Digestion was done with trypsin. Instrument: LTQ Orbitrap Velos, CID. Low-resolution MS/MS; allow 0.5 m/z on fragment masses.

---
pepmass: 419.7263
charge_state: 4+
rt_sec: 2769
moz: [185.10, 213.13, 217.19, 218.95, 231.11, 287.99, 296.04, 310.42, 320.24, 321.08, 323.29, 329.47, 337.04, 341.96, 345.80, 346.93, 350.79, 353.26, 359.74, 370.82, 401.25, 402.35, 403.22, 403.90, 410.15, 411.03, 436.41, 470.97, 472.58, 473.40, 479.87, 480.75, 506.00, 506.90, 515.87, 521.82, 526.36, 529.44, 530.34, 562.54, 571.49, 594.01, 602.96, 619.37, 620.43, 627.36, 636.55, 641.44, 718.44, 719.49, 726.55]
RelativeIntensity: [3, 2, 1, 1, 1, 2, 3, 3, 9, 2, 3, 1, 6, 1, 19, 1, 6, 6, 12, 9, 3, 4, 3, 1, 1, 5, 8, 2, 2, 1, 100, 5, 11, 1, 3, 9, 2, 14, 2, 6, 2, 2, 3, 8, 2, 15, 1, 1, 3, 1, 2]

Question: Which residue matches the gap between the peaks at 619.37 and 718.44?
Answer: Peak-to-peak difference 99.07; matches valine (V), residue mass 99.07.

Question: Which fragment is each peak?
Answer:
- 370.82: y6^2
- 436.41: y7^2 +M
- 479.87: y8^2 +S
- 320.24: y8^3
- 529.44: y9^2 +V
- 602.96: y10^2 +F
- 521.82: y13^3 +KTE
- 619.37: b5
- 718.44: b6 +V
- 359.74: b6^2
- 620.43: b5 M+1
- 719.49: b6 M+1

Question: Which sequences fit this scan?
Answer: IKTEFVSMVSHELR, probability 99%